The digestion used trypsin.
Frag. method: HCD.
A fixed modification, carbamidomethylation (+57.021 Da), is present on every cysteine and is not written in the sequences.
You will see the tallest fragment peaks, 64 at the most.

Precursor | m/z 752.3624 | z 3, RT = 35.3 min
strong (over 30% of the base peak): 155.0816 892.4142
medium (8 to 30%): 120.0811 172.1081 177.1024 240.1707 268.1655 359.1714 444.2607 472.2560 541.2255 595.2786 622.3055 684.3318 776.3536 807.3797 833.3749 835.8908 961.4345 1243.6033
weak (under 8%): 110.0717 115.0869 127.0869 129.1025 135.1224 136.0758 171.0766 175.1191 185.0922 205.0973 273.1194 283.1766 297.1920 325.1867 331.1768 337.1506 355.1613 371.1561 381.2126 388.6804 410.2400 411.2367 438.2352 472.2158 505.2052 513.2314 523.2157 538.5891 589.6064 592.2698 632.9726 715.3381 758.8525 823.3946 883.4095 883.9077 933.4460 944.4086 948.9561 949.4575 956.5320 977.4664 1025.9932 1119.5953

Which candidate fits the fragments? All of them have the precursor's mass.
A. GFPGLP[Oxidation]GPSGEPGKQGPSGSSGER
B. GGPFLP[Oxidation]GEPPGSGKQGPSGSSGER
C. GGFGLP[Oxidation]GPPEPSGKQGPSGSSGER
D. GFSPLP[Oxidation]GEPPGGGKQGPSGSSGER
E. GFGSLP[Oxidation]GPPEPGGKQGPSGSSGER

A, i.e. GFPGLP[Oxidation]GPSGEPGKQGPSGSSGER. Matched b and y ions stand at 19 for A, 12 for B, 6 for C, 8 for D and 9 for E.

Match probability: 90%
Ion assignments: immonium F at 120.0811, internal PG-CO at 127.0869, internal PG at 155.0816, internal P[Oxidation]G at 171.0766, y1 at 175.1191, a2 at 177.1024, internal PS at 185.0922, b2 at 205.0973, internal PGL at 268.1655, internal PGK at 283.1766, a4 at 331.1768, internal P[Oxidation]GPS at 355.1613, b4 at 359.1714, internal PSGE at 371.1561, internal PGLP[Oxidation] at 381.2126, y8²⁺ at 388.6804, internal PGKQ at 411.2367, internal PGLP[Oxidation]G at 438.2352, a5 at 444.2607, y10-H2O²⁺ at 472.2158, b5 at 472.2560, internal P[Oxidation]GPSGE at 541.2255, y6 at 592.2698, y13²⁺ at 622.3055, y22³⁺ at 684.3318, y15²⁺ at 715.3381, y16²⁺ at 758.8525, y8 at 776.3536, y17²⁺ at 807.3797, b18-H2O²⁺ at 823.3946, y9 at 833.3749, y18²⁺ at 835.8908, y19-H2O²⁺ at 883.4095, y19-NH3²⁺ at 883.9077, y19²⁺ at 892.4142, y10-NH3 at 944.4086, y20²⁺ at 948.9561, y20²⁺ 13C at 949.4575, y10 at 961.4345, y21²⁺ at 977.4664, y22²⁺ at 1025.9932, y13 at 1243.6033